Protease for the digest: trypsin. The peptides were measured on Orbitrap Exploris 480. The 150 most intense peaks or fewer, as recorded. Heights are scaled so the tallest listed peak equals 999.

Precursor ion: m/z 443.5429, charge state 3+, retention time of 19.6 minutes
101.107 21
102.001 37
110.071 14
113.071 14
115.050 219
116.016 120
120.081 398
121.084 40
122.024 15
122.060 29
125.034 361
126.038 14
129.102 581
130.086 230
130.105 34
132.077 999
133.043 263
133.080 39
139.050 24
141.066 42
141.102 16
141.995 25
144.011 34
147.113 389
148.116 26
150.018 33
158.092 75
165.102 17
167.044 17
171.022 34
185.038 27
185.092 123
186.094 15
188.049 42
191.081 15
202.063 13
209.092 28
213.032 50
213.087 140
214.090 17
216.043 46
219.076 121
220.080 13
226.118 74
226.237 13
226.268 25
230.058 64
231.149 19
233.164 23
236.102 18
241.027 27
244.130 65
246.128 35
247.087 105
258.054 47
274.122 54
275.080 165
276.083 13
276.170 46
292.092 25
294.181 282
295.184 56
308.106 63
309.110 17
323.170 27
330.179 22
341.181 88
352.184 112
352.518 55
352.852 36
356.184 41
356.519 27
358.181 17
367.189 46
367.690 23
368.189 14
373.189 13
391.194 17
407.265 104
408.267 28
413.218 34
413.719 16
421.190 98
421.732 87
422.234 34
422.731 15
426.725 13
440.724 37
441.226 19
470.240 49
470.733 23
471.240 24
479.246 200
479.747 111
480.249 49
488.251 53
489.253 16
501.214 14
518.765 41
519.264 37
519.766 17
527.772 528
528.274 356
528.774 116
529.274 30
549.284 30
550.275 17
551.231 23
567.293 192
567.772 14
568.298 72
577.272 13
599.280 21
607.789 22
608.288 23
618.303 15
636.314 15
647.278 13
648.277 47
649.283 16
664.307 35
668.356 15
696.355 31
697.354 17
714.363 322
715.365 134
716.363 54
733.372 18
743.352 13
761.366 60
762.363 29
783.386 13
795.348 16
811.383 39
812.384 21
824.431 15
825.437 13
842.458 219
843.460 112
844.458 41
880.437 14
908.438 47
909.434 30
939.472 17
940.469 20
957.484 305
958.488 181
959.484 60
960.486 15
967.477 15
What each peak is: 147.113 -> y(1) +K, 294.181 -> y(2) +F, 407.265 -> y(3) +L, 567.293 -> y(4) +C(cam), 714.363 -> y(5) +F, 842.458 -> y(6) +K, 421.732 -> y(6) 2+, 957.484 -> y(7) +D, 479.246 -> y(7) 2+, 527.772 -> y(8) 2+ +P, 352.184 -> y(8) 3+, 607.789 -> y(9) 2+ +C(cam), 275.080 -> b(2) +NC(cam), 129.102 -> y(1)-H2O, 130.086 -> y(1)-NH3, 276.170 -> y(2)-H2O, 549.284 -> y(4)-H2O, 413.218 -> y(6)-NH3 2+, 939.472 -> y(7)-H2O, 470.240 -> y(7)-H2O 2+, 470.733 -> y(7)-NH3 2+, 518.765 -> y(8)-H2O 2+, 599.280 -> y(9)-NH3 2+, 258.054 -> b(2)-NH3, 247.087 -> a(2), 185.092 -> int. PD-CO, 213.087 -> int. PD, 244.130 -> int. DK, 246.128 -> int. C(cam)L-CO, 274.122 -> int. C(cam)L, 308.106 -> int. FC(cam), 341.181 -> int. PDK, 391.194 -> int. DKF, 421.190 -> int. FC(cam)L, 488.251 -> int. PDKF, 501.214 -> int. C(cam)PDK, 551.231 -> int. DKFC(cam), 648.277 -> int. PDKFC(cam), 761.366 -> int. PDKFC(cam)L, 101.107 -> imm(K), 120.081 -> imm(F), 133.043 -> imm(C(cam)), 121.084 -> imm(F) M+1, 130.105 -> y(1)-H2O M+1, 148.116 -> y(1) M+1, 186.094 -> int. PD-CO M+1, 214.090 -> int. PD M+1, 276.083 -> b(2) M+1, 295.184 -> y(2) M+1, 309.110 -> int. FC(cam) M+1, 352.518 -> y(8) 3+ M+1, 352.852 -> y(8) 3+ M+2, 408.267 -> y(3) M+1, 413.719 -> y(6)-NH3 2+ M+1, 422.234 -> y(6) 2+ M+1, 471.240 -> y(7)-NH3 2+ M+1, 479.747 -> y(7) 2+ M+1, 480.249 -> y(7) 2+ M+2, 489.253 -> int. PDKF M+1, 519.264 -> y(8)-H2O 2+ M+1, 519.766 -> y(8)-H2O 2+ M+2, 528.274 -> y(8) 2+ M+1, 528.774 -> y(8) 2+ M+2, 529.274 -> y(8) 2+ M+3, 568.298 -> y(4) M+1, 608.288 -> y(9) 2+ M+1, 649.283 -> int. PDKFC(cam) M+1, 715.365 -> y(5) M+1, 716.363 -> y(5) M+2, 762.363 -> int. PDKFC(cam)L M+1, 843.460 -> y(6) M+1, 844.458 -> y(6) M+2, 940.469 -> y(7)-H2O M+1, 958.488 -> y(7) M+1, 959.484 -> y(7) M+2, 960.486 -> y(7) M+3
Interpretation: NC(cam)PDKFC(cam)LFK (confident)
Modifications: carbamidomethylation on C2 and carbamidomethylation on C7 | Backbone bonds with an ion: 9 of 9 | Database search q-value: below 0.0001 | Residues whose order the peaks leave open: none